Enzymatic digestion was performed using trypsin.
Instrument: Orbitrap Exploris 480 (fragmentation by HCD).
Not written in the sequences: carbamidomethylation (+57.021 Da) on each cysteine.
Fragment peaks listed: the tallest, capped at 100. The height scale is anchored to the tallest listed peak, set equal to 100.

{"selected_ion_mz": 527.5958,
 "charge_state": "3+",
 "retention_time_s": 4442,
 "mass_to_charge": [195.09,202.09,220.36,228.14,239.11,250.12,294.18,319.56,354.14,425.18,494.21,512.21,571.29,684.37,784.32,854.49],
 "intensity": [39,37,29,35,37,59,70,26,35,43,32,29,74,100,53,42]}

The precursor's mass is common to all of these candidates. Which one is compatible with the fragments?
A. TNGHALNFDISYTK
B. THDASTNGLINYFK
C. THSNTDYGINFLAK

Choice B (THDASTNGLINYFK). b and y ions matched in the spectrum: 0 for A, 9 for B and 2 for C.

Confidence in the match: 0.99
Assigned peaks: y5 (684.37) | y4 (571.29) | y2 (294.18) | b8 (784.32) | b4 (425.18) | y7 (854.49) | b2 (239.11) | internal IN (228.14) | b3 (354.14) | b5-H2O (494.21) | b5 (512.21)